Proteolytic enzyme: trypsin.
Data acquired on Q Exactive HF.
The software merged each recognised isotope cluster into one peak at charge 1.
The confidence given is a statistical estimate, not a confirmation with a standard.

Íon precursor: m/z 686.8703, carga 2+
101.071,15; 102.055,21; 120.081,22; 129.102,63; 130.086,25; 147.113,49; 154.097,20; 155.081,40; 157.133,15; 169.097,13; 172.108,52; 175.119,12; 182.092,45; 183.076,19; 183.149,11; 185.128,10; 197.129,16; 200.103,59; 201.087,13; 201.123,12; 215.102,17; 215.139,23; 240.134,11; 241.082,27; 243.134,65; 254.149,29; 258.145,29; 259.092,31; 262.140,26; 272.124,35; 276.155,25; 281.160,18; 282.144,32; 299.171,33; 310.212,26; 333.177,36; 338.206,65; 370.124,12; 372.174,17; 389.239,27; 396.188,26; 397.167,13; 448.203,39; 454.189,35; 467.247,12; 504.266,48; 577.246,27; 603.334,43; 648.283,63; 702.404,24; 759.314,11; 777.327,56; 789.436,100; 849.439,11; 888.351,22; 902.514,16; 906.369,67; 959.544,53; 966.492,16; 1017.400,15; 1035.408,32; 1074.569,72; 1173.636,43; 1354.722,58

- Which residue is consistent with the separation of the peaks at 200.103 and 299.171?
  They sit 99.068 apart, and that matches valine (V) (residue mass 99.068).

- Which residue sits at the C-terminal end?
  The residue is lysine (K).

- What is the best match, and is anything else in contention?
  QAVDGLSVVDLEK
How sure: very high, 99%
Also possible: none

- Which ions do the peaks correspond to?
  a1 (101.071) | immonium E (102.055) | y1-H2O (129.102) | y1-NH3 (130.086) | y1 (147.113) | a2 (172.108) | b2-H2O (182.092) | b2-NH3 (183.076) | b2 (200.103) | int. LS (201.123) | int. VD (215.102) | int. LE-CO (215.139) | int. LE (243.134) | y2-H2O (258.145) | int. VDG (272.124) | y2 (276.155) | b3-H2O (281.160) | b3-NH3 (282.144) | b3 (299.171) | y3 (389.239) | b4-H2O (396.188) | b4-NH3 (397.167) | b5-NH3 (454.189) | y4 (504.266) | y5 (603.334) | y6 (702.404) | y7 (789.436) | y8 (902.514) | y9 (959.544) | b10-H2O (966.492) | y10 (1074.569) | y11 (1173.636)

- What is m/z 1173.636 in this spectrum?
  m/z 1173.636 is assigned as y11, that is, the last 11 residues (VDGLSVVDLEK), charge 1+.

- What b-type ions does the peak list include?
  b2 and b3.